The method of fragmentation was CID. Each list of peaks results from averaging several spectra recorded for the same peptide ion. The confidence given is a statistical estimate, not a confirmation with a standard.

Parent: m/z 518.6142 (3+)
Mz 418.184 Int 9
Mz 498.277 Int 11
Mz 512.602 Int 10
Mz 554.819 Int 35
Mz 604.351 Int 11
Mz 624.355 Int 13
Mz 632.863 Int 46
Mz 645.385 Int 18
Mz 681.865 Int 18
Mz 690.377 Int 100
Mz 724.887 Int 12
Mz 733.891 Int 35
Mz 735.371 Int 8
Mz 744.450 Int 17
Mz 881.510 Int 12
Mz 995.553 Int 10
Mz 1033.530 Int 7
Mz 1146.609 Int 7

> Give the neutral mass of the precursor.
Multiplying (m/z − 1.00728) by 3 gives a neutral mass of 1552.821 Da.

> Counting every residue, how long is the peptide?
15 residues in total.

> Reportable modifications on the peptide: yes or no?
None.

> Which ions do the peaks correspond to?
645.385 (y6); 744.450 (y7); 881.510 (y8); 995.553 (y9); 498.277 (y9++); 554.819 (y10++); 604.351 (y11++); 632.863 (y12++); 690.377 (y13++); 733.891 (y14++); 624.355 (y12-NH3++); 681.865 (y13-NH3++); 724.887 (y14-H2O++); 512.602 (p-H2O+++)

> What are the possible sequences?
SSDGVLNHVNALLSK
Assignment confidence: confident

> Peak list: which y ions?
y6, y7, y8, y9, y10, y11, y12, y13 and y14.